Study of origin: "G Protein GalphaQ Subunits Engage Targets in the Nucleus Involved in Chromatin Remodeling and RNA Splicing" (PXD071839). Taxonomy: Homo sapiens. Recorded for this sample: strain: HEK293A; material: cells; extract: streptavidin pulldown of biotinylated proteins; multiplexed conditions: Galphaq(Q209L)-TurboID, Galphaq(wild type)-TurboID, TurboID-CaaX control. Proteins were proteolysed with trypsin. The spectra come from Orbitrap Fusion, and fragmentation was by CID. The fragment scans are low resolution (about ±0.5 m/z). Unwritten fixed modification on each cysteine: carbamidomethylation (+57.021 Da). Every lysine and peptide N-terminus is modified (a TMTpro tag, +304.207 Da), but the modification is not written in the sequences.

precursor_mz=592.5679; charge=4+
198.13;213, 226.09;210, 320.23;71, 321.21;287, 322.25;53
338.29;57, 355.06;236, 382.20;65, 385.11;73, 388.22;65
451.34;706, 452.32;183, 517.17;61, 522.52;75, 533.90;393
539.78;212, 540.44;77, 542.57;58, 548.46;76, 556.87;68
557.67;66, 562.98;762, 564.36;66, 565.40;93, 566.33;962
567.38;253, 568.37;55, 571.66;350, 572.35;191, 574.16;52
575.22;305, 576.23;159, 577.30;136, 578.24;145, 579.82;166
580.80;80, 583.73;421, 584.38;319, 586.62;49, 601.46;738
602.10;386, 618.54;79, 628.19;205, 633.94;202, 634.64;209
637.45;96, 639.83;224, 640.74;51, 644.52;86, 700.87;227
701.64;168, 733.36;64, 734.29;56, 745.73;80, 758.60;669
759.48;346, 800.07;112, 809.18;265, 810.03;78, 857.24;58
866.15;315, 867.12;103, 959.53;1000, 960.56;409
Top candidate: VIEHIM[+15.9949]EDLDTNADK, 0.99
Elemental formula: C89[13C]14H169N21[15N]4O35S | Theoretical neutral mass: 2366.2285 Da | Mass error: +5.9 ppm | Matched intensity: 31% | Bond coverage: 8 of 14 | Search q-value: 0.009 | Protein: Protein S100-A9 (S100A9, P06702) | Protein positions: 58-72 | Protein's organism: Homo sapiens | Neutral mass: 2366.242 Da | Residues the ladder does not order: V1-M6, E7-D8
Peaks accounted for:
451.34  y1 +K
226.09  y1 2+
566.33  y2 +D
637.45  y3 +A
522.52  b6 2+
644.52  b8 2+ +ED
700.87  b9 2+ +L
758.60  b10 2+ +D
809.18  b11 2+ +T
866.15  b12 2+ +N
548.46  y2-H2O
733.36  y4-H2O
800.07  b11-H2O 2+
618.54  a3
452.32  y1 13C
567.38  y2 13C